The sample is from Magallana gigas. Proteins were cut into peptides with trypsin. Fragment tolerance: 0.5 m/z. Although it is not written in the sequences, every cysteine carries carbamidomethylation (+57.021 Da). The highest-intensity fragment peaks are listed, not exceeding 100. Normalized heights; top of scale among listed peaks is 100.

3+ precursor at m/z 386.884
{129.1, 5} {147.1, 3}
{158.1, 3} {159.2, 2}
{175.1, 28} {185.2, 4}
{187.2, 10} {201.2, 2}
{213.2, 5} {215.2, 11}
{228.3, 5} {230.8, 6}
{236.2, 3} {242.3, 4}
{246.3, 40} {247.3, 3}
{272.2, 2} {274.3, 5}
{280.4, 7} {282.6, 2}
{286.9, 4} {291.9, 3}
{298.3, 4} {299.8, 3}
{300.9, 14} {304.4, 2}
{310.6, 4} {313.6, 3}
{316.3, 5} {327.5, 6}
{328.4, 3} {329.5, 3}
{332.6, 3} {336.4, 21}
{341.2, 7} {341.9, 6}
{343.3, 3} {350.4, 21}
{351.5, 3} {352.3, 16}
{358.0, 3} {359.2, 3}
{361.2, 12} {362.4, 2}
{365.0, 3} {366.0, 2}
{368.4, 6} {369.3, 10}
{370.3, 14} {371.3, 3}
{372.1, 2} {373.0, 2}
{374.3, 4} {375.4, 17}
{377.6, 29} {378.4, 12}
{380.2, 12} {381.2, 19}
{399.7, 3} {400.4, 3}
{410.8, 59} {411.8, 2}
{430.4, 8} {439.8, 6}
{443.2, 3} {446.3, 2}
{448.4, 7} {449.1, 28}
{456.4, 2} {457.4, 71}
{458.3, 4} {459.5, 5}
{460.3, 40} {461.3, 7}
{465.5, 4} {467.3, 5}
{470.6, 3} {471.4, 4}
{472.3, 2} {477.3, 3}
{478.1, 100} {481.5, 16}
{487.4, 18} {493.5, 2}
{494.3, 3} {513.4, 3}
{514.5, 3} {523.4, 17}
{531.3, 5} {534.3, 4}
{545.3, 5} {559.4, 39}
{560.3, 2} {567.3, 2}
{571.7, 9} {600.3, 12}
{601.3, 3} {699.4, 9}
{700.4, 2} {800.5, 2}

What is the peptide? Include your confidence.
#1 IKNDEVVDVK (very high)

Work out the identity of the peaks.
y1 at 147.1, y2 at 246.3, y3 at 361.2, y4 at 460.3, y5 at 559.4, y9^2 at 523.4, b2 at 242.3, b5 at 600.3, b5^2 at 300.9, b6 at 699.4, b6^2 at 350.4, b8^2 at 457.4, parent-18^3 at 381.2, y3+i at 362.4, y4+i at 461.3, y5+i at 560.3, b5+i at 601.3, b6+i at 700.4